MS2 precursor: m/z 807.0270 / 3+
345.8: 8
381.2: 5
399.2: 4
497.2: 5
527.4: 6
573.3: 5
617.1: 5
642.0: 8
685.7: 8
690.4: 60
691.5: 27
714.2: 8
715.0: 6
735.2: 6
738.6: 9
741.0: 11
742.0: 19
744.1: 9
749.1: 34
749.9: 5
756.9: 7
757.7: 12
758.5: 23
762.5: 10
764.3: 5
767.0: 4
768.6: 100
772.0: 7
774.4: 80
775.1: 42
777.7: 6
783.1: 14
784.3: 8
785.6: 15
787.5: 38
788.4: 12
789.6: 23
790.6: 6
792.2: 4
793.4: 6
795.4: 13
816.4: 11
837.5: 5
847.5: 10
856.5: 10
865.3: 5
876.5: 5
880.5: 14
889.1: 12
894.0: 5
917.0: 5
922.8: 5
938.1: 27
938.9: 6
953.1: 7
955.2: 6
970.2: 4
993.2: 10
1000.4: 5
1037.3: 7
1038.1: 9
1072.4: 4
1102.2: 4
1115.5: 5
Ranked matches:
* ESEAQDSVSRGS[Phospho]DDSVPVISFK [0.60]
* ESEAQDSVS[Phospho]RGSDDSVPVISFK [0.25]
* ESEAQDS[Phospho]VSRGSDDSVPVISFK [0.05]
* ESEAQDSVSRGSDDS[Phospho]VPVISFK [0.05]
Same sequence; the site is what is uncertain.
Protein match: Ribosomal protein S6 kinase delta-1 (Rps6kc1, Q8BLK9); Position in protein: 647-668; Species: Mus musculus; Measured neutral mass: 2418.059 Da
Annotation (top candidate): 345.8: y6++ | 381.2: y3 | 399.2: b4-H2O | 617.1: y12-H3PO4++ | 690.4: y6 | 691.5: y6 13C | 738.6: y14-H3PO4++ | 744.1: y13++ | 767.0: b15-H3PO4++ | 774.4: precursor-H3PO4+++ | 787.5: y14++ | 789.6: y7 | 790.6: y7 13C | 856.5: b16-H2O++ | 876.5: y8 | 880.5: y16++ | 889.1: y17-H3PO4++ | 938.1: y17++ | 953.1: y18-H3PO4++ | 993.2: y18-H2O++ | 1072.4: b10-NH3 | 1102.2: y20++

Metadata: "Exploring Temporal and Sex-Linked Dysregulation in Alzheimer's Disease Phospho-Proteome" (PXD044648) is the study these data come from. Species sampled: Mus musculus. Digestion was done with trypsin. Run on LTQ Orbitrap Elite, fragmented with CID. The fragment scans are low resolution (about ±0.5 m/z).